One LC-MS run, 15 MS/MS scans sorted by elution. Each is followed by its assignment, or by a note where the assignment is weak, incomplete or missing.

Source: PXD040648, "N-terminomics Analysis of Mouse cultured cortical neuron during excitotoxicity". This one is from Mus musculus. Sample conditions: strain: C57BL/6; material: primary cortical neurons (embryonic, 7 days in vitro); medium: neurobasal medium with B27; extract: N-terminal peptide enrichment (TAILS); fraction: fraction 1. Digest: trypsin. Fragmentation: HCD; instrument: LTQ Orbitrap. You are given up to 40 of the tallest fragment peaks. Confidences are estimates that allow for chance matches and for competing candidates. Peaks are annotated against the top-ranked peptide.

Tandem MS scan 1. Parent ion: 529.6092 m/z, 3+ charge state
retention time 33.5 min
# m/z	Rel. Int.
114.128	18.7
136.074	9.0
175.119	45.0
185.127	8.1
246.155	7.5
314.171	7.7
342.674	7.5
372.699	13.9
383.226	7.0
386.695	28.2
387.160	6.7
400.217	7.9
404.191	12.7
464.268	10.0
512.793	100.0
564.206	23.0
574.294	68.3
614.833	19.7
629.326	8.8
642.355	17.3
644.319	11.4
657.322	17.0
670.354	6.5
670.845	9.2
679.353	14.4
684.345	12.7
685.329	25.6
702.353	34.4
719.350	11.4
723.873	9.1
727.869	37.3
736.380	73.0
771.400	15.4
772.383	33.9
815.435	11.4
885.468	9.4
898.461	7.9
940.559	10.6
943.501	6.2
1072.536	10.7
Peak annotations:
y1: 175.119
y3: 404.191
y5: 574.294
y6: 702.353
y7: 815.435
y8: 943.501
y9: 1072.536
y10^2: 614.833
y11^2: 679.353
y12^2: 736.380
b5: 644.319
b6: 772.383
b6^2: 386.695
b7: 885.468
y3-NH3: 387.160
y6-H2O: 684.345
y6-NH3: 685.329
y6-H2O^2: 342.674
y11-H2O^2: 670.354
y11-NH3^2: 670.845
y12-NH3^2: 727.869
int(NEK(me2)): 400.217
Rank 1: (me2)-SNEK(me2)EQLQGLNDR, probability 90%
Share of listed intensity explained: 62%; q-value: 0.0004; Protein match: Neurofilament medium polypeptide (Nefm, P08553); Protein positions: 97-109; Stretches of unproven order: G9-L10, N11-D12

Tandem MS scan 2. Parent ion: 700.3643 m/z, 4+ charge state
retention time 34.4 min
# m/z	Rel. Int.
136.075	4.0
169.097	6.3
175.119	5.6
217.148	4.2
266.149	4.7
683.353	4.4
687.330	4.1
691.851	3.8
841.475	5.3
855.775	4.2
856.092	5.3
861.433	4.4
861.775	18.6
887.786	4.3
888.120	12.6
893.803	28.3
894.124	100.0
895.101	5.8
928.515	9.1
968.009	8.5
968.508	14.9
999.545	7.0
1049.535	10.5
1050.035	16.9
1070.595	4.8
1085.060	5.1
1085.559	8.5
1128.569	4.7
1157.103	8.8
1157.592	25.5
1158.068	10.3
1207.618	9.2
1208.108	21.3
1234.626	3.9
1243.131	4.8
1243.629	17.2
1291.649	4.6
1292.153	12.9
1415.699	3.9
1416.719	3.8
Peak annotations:
y1: 175.119
y8: 841.475
y9: 928.515
y10: 999.545
y11: 1070.595
y14: 1415.699
y19^2: 968.009
y20^2: 1049.535
y21^2: 1085.060
y22^2: 1128.569
y23^2: 1157.103
y24^2: 1207.618
y25^2: 1243.131
y26^2: 1291.649
y26^3: 861.433
y27^3: 893.803
b2: 217.148
y25-NH3^2: 1234.626
b8-H2O: 683.353
int(PPA): 266.149
Y immonium: 136.075
y19^2 isotope: 968.508
y20^2 isotope: 1050.035
y21^2 isotope: 1085.559
y26^2 isotope: 1292.153
Rank 1: (me2+4)-SPPATGSAYGSSQK(me2+4)EESAASGGAAYSK(me2+4)R, probability 90%
Share of listed intensity explained: 45%; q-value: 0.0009; Protein match: Thyroid hormone receptor-associated protein 3 (Thrap3, Q569Z6); Protein positions: 320-347; Stretches of unproven order: G10-K14, E15-S17, G21-K27

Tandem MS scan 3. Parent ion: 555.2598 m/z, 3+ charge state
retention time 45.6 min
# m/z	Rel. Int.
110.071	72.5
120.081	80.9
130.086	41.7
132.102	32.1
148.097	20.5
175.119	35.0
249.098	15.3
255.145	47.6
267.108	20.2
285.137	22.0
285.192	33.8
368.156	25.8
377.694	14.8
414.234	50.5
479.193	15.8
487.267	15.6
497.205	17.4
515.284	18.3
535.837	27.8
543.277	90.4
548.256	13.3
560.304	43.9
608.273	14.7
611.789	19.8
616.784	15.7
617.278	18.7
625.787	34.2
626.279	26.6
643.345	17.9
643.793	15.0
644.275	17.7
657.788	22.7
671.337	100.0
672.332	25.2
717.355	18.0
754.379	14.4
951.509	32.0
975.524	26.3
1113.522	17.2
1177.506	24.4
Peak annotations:
y1: 132.102
y4: 487.267
y6: 717.355
b2: 285.192
b3: 414.234
b4: 543.277
b5: 671.337
b9: 1177.506
b10^2: 657.788
a4: 515.284
a5: 643.345
int(EH-H2O): 249.098
int(EH): 267.108
int(HF): 285.137
int(TEH): 368.156
H immonium: 110.071
F immonium: 120.081
Rank 1: (me2)-KQEEQM(ox)ETEHFAL, probability 45%; alternatively K(me2)QEEQM(ox)ETEHFAL, probability 45%
The fragments leave the site open.
Protein match: PC4 and SFRS1-interacting protein (Psip1, A2BI12); Protein positions: 315-327

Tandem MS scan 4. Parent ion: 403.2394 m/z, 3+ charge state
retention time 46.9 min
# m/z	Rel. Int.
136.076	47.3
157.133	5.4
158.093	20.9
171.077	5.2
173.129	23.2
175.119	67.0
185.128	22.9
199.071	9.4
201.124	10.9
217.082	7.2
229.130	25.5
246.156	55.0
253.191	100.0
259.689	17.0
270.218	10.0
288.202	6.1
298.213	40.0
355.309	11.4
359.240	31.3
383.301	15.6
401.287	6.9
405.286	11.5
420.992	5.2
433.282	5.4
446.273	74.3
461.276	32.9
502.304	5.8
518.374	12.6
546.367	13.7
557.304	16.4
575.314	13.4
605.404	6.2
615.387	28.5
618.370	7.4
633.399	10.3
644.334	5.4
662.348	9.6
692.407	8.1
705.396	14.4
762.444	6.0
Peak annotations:
y1: 175.119
y2: 246.156
y3: 359.240
y4: 446.273
y5: 575.314
y6: 662.348
b2: 270.218
b3: 383.301
b4: 546.367
b5: 633.399
b6: 762.444
y1-NH3: 158.093
y2-NH3: 229.130
y5-H2O: 557.304
y6-H2O: 644.334
b2-NH3: 253.191
b5-H2O: 615.387
a3: 355.309
a4: 518.374
a5: 605.404
int(LA-CO): 157.133
int(SL-CO): 173.129
int(LA): 185.128
int(SE-H2O): 199.071
int(SL): 201.124
int(SE): 217.082
int(K(me2)LY): 433.282
Y immonium: 136.076
Rank 1: IK(me2)LYSESLAR, probability 90%
Share of listed intensity explained: 81%; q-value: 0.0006; Stretches of unproven order: I1-K2

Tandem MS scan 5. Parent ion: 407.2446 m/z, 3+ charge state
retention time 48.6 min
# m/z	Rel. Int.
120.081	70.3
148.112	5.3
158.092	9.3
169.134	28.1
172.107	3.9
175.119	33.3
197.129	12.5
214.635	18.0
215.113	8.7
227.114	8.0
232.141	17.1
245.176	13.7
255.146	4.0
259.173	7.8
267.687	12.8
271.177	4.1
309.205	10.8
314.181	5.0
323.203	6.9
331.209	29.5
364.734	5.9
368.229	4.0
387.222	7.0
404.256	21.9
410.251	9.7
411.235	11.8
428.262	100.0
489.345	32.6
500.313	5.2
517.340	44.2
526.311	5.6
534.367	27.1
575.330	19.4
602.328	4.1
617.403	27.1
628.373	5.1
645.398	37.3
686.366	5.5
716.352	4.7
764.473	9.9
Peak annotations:
y1: 175.119
y4: 428.262
y4^2: 214.635
y6: 628.373
y1-NH3: 158.092
y4-H2O: 410.251
y4-NH3: 411.235
Rank 1: SYVKLISGPVR with an M+1 precursor, probability 30%

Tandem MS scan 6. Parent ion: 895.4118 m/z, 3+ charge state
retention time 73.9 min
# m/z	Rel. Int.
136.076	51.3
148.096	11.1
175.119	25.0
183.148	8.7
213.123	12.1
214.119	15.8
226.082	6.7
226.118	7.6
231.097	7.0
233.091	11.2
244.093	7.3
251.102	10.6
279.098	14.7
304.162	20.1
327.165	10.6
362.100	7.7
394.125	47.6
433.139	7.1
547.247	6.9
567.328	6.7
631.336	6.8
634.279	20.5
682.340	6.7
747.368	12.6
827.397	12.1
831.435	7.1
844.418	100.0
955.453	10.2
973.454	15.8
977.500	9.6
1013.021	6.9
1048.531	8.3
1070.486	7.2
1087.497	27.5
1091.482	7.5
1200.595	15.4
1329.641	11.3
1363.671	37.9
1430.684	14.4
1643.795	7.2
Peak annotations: -
Rank 1: unknown

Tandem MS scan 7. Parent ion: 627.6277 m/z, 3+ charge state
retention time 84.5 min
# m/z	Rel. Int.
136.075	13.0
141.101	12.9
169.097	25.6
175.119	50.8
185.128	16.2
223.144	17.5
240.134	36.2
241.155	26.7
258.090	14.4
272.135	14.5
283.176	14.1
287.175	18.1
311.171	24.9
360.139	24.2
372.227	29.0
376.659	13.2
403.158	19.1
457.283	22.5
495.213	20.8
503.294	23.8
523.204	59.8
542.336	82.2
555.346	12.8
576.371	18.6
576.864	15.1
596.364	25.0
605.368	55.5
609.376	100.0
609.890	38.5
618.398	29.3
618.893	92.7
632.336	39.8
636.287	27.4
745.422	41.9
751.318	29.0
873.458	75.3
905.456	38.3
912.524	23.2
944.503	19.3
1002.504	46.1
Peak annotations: -
Rank 1: unknown

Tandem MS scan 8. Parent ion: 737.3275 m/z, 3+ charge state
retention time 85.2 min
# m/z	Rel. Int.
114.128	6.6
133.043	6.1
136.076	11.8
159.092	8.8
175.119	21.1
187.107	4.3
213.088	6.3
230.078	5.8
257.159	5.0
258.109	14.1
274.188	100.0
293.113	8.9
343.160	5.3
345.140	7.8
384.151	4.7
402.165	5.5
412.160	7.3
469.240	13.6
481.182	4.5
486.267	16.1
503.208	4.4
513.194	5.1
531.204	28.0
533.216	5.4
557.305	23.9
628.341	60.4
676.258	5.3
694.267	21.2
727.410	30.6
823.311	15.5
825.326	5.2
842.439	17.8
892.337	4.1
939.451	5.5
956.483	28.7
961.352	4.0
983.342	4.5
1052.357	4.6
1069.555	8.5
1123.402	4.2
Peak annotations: -
Rank 1: no confident match

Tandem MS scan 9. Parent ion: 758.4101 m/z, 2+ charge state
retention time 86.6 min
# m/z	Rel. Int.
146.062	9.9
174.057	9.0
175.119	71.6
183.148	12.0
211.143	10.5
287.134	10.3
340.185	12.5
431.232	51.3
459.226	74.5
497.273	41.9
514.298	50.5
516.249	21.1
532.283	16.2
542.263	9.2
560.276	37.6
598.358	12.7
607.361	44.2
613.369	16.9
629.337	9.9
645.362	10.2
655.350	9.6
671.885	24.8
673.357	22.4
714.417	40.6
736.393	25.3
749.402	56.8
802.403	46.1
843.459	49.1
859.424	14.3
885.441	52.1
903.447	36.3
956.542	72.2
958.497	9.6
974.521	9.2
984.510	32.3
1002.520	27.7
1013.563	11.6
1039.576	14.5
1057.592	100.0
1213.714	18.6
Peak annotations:
y1: 175.119
y4: 514.298
y5: 613.369
y6: 714.417
y7: 843.459
y8: 956.542
y9: 1057.592
b3: 459.226
b4: 560.276
b5: 673.357
b6: 802.403
b7: 903.447
b8: 1002.520
y2-NH3: 287.134
y4-NH3: 497.273
y9-H2O: 1039.576
b4-H2O: 542.263
b5-H2O: 655.350
b7-H2O: 885.441
b8-H2O: 984.510
a3: 431.232
a4: 532.283
a5: 645.362
a8: 974.521
precursor-H2O^2: 749.402
int(PL-CO): 183.148
int(PL): 211.143
int(PLE): 340.185
Rank 1: MEK(but)TLETVPLER, probability 85%
Share of listed intensity explained: 82%; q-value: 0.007; Protein match: Heterogeneous nuclear ribonucleoproteins A2/B1 (Hnrnpa2b1, O88569); Protein positions: 1-12; Stretches of unproven order: M1-K3, P9-E11

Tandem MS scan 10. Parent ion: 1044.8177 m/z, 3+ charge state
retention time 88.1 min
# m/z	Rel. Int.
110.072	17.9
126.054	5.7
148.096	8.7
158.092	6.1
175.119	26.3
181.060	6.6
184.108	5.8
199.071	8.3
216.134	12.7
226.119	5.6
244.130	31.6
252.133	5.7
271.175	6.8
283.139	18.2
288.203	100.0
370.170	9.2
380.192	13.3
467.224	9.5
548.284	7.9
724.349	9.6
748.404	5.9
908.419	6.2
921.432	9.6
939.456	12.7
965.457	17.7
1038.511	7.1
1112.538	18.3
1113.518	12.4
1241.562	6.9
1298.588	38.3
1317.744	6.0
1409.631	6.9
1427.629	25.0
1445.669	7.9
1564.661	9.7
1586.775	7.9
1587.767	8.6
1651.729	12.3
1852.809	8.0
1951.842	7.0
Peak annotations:
y1: 175.119
y2: 288.203
y6: 748.404
y8: 965.457
y10: 1241.562
y11: 1298.588
y12: 1427.629
y14: 1651.729
b2: 244.130
y1-NH3: 158.092
y2-NH3: 271.175
y12-H2O: 1409.631
b2-H2O: 226.119
a2: 216.134
int(PPG): 252.133
int(PGQ): 283.139
int(PGQS): 370.170
int(PPGQ): 380.192
int(PPGQS): 467.224
H immonium: 110.072
Rank 1: (me2)-TNPPGQSVSANTVAESHEGEFGC(cam)TLMDLR, probability 40%

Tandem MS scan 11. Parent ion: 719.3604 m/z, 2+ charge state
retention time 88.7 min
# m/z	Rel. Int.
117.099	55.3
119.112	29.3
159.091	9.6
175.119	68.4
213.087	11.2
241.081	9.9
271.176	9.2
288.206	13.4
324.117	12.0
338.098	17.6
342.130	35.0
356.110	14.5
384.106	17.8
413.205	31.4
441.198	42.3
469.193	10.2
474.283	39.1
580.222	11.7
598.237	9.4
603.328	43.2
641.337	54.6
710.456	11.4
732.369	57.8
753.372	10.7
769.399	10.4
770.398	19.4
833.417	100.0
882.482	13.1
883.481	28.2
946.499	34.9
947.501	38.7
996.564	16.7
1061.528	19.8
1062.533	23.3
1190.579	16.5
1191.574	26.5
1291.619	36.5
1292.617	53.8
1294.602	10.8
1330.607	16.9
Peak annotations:
y1: 175.119
y2: 288.206
y3: 474.283
y4: 603.328
y5: 732.369
y6: 833.417
y7: 946.499
y8: 1061.528
y9: 1190.579
y10: 1291.619
y2-NH3: 271.176
a1: 119.112
W immonium: 159.091
y7 isotope: 947.501
y8 isotope: 1062.533
y10 isotope: 1292.617
Rank 1: (me2+4)-NTEDLTEEWLR, probability 90%
Share of listed intensity explained: 54%; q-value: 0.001; Protein match: Glia maturation factor beta (Gmfb, Q9CQI3); Protein positions: 125-135; Stretches of unproven order: none

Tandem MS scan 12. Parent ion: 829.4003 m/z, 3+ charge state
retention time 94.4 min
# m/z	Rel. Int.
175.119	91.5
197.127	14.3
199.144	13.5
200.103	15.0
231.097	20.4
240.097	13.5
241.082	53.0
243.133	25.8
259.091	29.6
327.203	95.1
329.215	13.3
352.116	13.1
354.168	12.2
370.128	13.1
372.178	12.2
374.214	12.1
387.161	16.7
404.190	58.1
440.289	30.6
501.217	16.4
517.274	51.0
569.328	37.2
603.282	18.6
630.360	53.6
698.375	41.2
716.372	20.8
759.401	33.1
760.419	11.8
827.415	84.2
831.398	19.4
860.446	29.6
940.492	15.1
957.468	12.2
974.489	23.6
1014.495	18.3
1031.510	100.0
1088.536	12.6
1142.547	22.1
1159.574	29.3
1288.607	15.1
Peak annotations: -
Rank 1: not identified

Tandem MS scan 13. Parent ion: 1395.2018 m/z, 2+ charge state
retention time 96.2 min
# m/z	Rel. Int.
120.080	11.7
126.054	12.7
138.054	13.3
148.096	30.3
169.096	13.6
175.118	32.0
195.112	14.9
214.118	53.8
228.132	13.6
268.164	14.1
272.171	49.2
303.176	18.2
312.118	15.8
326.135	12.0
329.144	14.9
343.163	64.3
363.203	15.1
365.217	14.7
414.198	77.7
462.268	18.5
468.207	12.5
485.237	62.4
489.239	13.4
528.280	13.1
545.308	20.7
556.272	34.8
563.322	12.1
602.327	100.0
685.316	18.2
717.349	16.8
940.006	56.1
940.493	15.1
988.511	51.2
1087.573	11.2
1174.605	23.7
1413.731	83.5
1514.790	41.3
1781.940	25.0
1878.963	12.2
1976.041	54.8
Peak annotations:
y1: 175.118
y2: 303.176
y4: 489.239
y5: 602.327
y6: 717.349
y9: 988.511
y10: 1087.573
y11: 1174.605
y14: 1413.731
y15: 1514.790
y18: 1781.940
y19: 1878.963
y19^2: 940.006
y20: 1976.041
b3: 343.163
b4: 414.198
b5: 485.237
b6: 556.272
b7: 685.316
b3-NH3: 326.135
b5-NH3: 468.207
a6: 528.280
int(PA): 169.096
int(PP): 195.112
int(AAA): 214.118
int(PAV): 268.164
int(PPPA): 363.203
int(PPAV): 365.217
int(PPPAV): 462.268
int(PPPAVT): 563.322
Rank 1: AQE(me)AAAEEPPPAVTPAASVSALDLGEQR, probability 45%

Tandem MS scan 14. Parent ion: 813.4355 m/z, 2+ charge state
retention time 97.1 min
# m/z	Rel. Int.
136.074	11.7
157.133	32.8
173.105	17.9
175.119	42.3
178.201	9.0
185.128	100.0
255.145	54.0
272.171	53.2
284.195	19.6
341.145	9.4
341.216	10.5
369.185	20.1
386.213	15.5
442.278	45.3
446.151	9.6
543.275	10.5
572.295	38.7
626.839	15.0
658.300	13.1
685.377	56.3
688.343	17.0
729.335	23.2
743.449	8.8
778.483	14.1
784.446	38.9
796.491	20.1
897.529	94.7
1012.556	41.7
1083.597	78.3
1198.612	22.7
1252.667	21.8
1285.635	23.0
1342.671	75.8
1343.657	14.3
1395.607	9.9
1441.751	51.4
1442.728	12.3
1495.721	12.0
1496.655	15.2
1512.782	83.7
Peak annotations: -
Rank 1: no peptide assigned

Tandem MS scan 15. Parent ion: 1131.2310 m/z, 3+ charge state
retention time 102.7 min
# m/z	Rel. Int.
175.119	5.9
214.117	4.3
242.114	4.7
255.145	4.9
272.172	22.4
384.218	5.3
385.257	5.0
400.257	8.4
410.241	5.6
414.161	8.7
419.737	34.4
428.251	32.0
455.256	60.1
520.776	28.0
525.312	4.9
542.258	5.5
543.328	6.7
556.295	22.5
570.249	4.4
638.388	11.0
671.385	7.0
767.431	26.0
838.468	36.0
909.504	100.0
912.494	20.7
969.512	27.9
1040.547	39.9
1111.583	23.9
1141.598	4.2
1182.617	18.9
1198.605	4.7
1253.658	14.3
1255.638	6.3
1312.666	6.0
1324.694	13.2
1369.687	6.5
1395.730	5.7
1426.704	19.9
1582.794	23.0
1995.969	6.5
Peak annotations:
y1: 175.119
y2: 272.172
y3: 385.257
y5: 543.328
y7: 671.385
y10: 912.494
y11: 969.512
y12: 1040.547
y12^2: 520.776
y13: 1141.598
y14: 1198.605
y15: 1255.638
y16: 1312.666
y17: 1369.687
y18: 1426.704
y20: 1582.794
y2-NH3: 255.145
y5-H2O: 525.312
int(AAA): 214.117
int(PGS): 242.114
Rank 1: (me2)-AASK(me2)PIEAAM(ox)AAAAAPGSGNGVGGGGGTAGPGSGAGTLPR, probability 40%